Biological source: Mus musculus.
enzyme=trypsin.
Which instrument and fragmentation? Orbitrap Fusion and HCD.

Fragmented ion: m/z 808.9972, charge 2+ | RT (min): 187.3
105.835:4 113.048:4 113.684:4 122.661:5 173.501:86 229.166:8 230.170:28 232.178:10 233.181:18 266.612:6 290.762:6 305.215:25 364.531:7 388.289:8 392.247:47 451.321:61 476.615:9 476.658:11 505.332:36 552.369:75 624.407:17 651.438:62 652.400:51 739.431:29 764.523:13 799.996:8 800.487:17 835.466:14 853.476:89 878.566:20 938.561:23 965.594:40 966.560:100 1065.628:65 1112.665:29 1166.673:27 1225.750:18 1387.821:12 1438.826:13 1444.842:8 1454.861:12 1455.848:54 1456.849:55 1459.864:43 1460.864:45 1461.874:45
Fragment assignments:
451.321: y1 +K(+304.21)
552.369: y2 +T
651.438: y3 +V
764.523: y4 +I
878.566: y5 +N
965.594: y6 +S
1112.665: y7 +F
1225.750: y8 +L
392.247: b1 +(+304.21)-S
505.332: b2 +L
652.400: b3 +F
739.431: b4 +S
853.476: b5 +N
966.560: b6 +I
1065.628: b7 +V
1166.673: b8 +T
835.466: b5-H2O
624.407: a3
938.561: a6
799.996: prec-H2O^2
800.487: prec-NH3^2
305.215: whole tag
Best hit: (+304.21)-SLFSNIVTK(+304.21), 99%
Chemical formula: C62[13C]14H127N13[15N]4O20 | Bond coverage: 8 of 8 | From protein: Bifunctional purine biosynthesis protein ATIC (Atic, Q9CWJ9) | Residues: 398-406 | Observed mass: 1615.980 Da | Order not shown by the fragments: none